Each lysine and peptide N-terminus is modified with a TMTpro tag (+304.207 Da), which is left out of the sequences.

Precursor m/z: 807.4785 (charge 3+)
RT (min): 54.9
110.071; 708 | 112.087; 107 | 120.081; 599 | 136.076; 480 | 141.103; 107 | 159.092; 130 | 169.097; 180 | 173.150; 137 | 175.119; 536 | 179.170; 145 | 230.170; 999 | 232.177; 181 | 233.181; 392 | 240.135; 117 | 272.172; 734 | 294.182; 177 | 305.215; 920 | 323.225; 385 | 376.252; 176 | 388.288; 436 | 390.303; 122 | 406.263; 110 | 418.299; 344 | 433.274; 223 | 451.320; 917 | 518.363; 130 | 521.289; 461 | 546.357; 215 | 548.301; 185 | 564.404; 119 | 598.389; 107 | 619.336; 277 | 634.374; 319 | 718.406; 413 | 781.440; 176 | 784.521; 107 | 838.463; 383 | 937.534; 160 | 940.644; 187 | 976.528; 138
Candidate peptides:
1) TDIFGVEETAIGKK, 99%
Chemical formula: C91[13C]21H185N19[15N]6O32
Bond coverage: 8 of 13
Protein's organism: Homo sapiens
Explained peaks: intact tag 305.215 | y1 451.320 | F immonium 120.081 | b2 521.289 | b5 838.463 | b3 634.374 | y3 940.644 | b4 781.440 | b6 937.534 | b1 406.263

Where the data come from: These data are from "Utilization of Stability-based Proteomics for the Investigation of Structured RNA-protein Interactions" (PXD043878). The material is from Homo sapiens. Sample details: strain: LNCaP; material: nuclear lysate. Proteins were subjected to digestion with trypsin. Acquisition: HCD on Orbitrap Exploris 480.